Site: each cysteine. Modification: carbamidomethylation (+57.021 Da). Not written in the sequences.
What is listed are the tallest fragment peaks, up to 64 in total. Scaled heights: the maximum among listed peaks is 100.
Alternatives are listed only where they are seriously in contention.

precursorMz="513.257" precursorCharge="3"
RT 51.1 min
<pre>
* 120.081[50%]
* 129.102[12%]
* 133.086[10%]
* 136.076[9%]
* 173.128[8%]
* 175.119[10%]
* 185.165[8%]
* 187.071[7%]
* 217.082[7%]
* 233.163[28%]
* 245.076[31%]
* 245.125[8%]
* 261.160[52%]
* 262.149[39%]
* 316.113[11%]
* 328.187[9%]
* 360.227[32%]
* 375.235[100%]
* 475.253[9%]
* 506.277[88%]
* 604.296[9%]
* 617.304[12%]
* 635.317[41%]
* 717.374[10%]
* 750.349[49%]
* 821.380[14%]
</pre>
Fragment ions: 175.119 y1, 262.149 y2, 375.235 y3, 506.277 y4, 635.317 y5, 750.349 y6, 821.380 y7, 261.160 b2, 360.227 b3, 717.374 b6, 245.125 y2-NH3, 617.304 y5-H2O, 233.163 a2, 187.071 internal AD, 217.082 internal DE-CO, 245.076 internal DE, 316.113 internal DEA, 328.187 internal VLD, 475.253 internal FVLD, 120.081 immonium F
Call: IFVLDEADEMLSR (uncertain, 60%); or LFVLDEADEMLSR (uncertain, 40%)
These differ only by I and L, which have the same mass.
Neutral mass: 1536.749 Da

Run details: Recorded for this sample: material: salivary glands (mature females); extract: soluble protein, trypsin digest. Digestion was done with trypsin. The spectra were recorded on Q Exactive Plus.